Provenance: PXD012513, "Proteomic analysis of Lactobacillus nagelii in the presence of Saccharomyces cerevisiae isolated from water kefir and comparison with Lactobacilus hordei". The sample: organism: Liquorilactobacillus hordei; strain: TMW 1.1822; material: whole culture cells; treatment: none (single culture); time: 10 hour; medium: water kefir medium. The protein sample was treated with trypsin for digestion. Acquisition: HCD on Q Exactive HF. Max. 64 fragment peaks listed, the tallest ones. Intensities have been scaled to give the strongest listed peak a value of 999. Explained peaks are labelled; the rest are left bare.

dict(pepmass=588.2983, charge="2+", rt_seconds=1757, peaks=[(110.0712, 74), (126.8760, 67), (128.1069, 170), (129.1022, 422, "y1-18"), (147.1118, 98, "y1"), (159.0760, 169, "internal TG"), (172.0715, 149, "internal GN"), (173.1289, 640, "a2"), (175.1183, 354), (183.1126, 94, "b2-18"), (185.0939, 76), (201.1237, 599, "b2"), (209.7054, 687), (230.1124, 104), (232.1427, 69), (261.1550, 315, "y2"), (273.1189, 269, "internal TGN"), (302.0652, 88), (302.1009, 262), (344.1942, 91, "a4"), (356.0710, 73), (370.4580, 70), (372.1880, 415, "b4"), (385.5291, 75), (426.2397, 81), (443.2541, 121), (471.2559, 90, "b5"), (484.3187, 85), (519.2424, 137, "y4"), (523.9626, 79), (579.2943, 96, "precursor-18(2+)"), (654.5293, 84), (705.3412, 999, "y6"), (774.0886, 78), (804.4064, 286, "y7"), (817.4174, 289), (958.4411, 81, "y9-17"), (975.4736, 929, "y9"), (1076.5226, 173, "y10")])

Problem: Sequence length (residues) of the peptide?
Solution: It has 11 residues.

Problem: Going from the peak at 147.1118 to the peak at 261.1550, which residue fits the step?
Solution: With a residue mass of 114.0429, asparagine (N) matches the gap of 114.0432.

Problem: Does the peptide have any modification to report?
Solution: No modification to report.

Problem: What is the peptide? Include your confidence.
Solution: VTGNVSVEENK
Estimated confidence: confident

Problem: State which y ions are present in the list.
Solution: y1, y2, y4, y6, y7, y9 and y10.

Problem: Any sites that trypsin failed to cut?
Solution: No site was missed.

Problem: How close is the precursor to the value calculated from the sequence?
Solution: With a calculated m/z of 588.2988, the error comes to -0.8 ppm.